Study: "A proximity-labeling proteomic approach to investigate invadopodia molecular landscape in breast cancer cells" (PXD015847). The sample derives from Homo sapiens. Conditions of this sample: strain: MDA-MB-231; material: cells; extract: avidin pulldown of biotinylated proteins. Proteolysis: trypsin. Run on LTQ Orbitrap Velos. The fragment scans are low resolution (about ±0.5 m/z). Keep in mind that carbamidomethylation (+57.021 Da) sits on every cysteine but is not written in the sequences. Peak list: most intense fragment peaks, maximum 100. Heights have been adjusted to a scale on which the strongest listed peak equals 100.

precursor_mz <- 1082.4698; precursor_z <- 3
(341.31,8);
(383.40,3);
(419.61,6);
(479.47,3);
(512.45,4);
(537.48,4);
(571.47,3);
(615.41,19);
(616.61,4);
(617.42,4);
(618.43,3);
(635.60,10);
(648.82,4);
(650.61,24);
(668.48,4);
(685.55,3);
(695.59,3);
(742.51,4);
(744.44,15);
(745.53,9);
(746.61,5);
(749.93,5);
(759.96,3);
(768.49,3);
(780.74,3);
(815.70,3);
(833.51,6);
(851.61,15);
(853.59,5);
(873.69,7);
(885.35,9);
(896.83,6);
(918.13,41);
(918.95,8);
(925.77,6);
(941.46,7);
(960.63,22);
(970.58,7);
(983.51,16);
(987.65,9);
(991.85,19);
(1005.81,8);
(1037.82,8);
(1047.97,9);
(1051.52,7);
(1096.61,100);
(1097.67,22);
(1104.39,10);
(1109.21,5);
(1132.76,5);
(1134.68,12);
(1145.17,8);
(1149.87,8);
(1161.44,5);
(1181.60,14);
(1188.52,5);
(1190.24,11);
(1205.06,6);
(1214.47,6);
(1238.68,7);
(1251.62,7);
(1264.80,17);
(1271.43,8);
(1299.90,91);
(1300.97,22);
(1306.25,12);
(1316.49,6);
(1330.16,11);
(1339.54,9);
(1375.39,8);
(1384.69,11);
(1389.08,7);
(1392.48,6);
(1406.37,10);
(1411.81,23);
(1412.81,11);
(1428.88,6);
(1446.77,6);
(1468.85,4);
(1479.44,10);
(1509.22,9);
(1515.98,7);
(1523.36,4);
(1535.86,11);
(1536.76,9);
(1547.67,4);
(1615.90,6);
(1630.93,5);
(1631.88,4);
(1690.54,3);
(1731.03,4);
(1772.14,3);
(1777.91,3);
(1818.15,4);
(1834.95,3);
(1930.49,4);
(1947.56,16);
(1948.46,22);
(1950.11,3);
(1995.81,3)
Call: unidentified
Neutral mass: 3244.388 Da